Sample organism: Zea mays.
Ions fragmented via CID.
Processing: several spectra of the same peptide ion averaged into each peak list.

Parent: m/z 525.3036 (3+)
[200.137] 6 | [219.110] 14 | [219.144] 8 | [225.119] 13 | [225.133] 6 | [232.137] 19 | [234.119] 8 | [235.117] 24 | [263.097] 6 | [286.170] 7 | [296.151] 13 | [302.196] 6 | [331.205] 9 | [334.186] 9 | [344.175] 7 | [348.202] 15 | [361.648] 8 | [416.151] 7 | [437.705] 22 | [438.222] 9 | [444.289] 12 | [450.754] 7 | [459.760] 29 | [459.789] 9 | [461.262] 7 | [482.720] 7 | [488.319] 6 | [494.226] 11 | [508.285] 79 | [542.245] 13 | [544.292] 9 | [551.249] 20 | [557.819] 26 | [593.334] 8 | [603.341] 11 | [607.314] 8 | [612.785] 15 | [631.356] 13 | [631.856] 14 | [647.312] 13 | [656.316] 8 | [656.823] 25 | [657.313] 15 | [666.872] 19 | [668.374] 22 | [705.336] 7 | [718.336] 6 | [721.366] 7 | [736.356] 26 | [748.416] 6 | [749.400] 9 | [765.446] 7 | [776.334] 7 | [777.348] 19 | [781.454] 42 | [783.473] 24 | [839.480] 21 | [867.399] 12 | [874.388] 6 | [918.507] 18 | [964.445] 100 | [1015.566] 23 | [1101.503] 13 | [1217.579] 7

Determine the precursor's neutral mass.
M = (m/z − 1.00728) × 3 = 1572.889 Da.

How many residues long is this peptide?
14 residues.

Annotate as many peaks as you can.
y9++	508.285
y7	781.454
y8++	459.760
y10++	557.819
y9	1015.566
y6	668.374
y12++	666.872
y8	918.507
int PHL	348.202
y11++ iso1	631.856
y11++	631.356
b2-NH3	225.119
b3-NH3	296.151
y4	444.289
int VPH	334.186
y3	331.205
y8-H2O++	450.754

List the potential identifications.
QLAFVPHLSHLGVR [confident]